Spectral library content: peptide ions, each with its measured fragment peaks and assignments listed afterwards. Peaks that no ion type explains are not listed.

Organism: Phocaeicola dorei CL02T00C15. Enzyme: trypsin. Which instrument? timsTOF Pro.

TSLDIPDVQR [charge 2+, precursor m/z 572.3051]
    [284.162]=0.04 = b(3)-H2O
    [316.152]=0.06 = int. SLD
    [399.191]=0.04 = b(4)-H2O
    [402.247]=0.06 = y(3)
    [417.197]=0.20 = b(4)
    [478.269]=0.05 = y(8)++
    [502.284]=0.06 = a(5)
    [512.274]=0.05 = b(5)-H2O
    [530.281]=0.10 = b(5)
    [563.291]=0.07 = precursor-H2O++
    [596.314]=0.03 = y(5)-H2O
    [614.326]=1.00 = y(5)
    [727.406]=0.12 = y(6)
    [842.438]=0.23 = y(7)
    [955.515]=0.13 = y(8)
Match confidence: secure